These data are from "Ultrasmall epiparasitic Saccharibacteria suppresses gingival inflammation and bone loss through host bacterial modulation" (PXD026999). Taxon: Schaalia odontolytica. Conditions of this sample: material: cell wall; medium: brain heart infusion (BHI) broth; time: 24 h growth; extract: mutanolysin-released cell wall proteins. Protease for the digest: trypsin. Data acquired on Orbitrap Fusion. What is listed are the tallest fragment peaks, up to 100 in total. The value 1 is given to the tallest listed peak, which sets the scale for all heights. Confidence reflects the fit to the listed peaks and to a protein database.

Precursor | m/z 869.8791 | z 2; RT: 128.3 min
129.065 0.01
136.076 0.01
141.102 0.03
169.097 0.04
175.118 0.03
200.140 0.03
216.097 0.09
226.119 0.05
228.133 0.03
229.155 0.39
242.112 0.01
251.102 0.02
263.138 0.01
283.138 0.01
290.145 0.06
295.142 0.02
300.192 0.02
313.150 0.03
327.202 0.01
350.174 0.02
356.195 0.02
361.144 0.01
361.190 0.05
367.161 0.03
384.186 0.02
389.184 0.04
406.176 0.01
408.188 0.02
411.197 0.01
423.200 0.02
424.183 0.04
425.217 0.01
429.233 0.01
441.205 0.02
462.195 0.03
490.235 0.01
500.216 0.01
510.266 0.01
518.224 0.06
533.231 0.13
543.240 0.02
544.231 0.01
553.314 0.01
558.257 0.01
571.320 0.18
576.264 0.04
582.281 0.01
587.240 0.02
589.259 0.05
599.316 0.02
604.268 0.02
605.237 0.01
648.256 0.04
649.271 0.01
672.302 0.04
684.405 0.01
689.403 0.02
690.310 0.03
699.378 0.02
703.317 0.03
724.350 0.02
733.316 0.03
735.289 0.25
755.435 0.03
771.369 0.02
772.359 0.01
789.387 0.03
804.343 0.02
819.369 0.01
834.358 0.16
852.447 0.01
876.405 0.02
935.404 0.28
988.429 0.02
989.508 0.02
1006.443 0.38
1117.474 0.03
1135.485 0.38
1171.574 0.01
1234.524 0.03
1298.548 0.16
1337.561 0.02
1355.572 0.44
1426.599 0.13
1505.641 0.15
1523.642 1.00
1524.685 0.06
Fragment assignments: y1 +R 175.118; y2 +D 290.145; y4 +GD 462.195; y5 +A 533.231; y6 +D 648.256; y7 +S 735.289; y8 +V 834.358; y9 +T 935.404; y10 +A 1006.443; y11 +E 1135.485; y12 +Y 1298.548; y13 +G 1355.572; y14 +A 1426.599; y15 +P 1523.642; b2 +TN 216.097; b3 +P 313.150; b4 +A 384.186; b5 +G 441.205; b6 +Y 604.268; b7 +E 733.316; b8 +A 804.343; y10-H2O 988.429; y11-H2O 1117.474; y13-H2O 1337.561; y15-H2O 1505.641; b3-H2O 295.142; b4-NH3 367.161; b5-H2O 423.200; b5-NH3 424.183; b6-NH3 587.240; a4 356.195; internal AG 129.065; internal PA-CO 141.102; internal PA 169.097; internal PAG 226.119; internal NPA 283.138; internal PAGY 389.184; internal PAGYE 518.224; internal PAGYEA 589.259; immonium Y 136.076
Leading candidate: TNPAGYEATVSDAGDDR
Confidence in the match: 0.99
Modifications: none
Formula: C70H107N21O31
Intensity explained: 75%
From protein: Collagen-binding protein (APY09_01955, A0A0V8RYL5)
Protein positions: 1885-1901
Observed mass: 1737.744 Da
Cleavage: one end was not made by the enzyme
Stretches of unproven order: T1-N2, G14-D15